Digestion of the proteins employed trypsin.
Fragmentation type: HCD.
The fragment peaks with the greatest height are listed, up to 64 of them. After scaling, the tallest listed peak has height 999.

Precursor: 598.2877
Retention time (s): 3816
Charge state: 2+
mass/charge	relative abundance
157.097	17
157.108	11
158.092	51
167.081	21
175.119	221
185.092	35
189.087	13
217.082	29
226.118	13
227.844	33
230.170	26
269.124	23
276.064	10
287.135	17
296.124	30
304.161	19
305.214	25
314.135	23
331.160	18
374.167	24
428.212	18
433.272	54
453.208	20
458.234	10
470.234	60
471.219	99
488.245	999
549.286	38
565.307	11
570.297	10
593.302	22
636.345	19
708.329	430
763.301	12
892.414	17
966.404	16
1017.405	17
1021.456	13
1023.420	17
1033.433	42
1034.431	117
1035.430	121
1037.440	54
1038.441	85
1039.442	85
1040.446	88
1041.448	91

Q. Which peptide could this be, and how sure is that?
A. [TMTpro]-QC[Carbamidomethyl]DPSER (0.99)

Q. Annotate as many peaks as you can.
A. {"y1 +R": 175.119, "y2 +E": 304.161, "y4 +PS": 488.245, "y6 +C[Carbamidomethyl]D": 763.301, "b1 +[TMTpro]-Q": 433.272, "b2 +C[Carbamidomethyl]": 593.302, "b3 +D": 708.329, "b5 +PS": 892.414, "b6 +E": 1021.456, "y1-H2O": 157.108, "y1-NH3": 158.092, "y2-NH3": 287.135, "y3-NH3": 374.167, "y4-H2O": 470.234, "y4-NH3": 471.219, "a2": 565.307, "int PS-CO": 157.097, "int PS-H2O": 167.081, "int PS": 185.092, "int SE-CO": 189.087, "int SE": 217.082, "int C[Carbamidomethyl]D": 276.064, "int PSE-H2O": 296.124, "int PSE": 314.135, "cleaved tag": 305.214}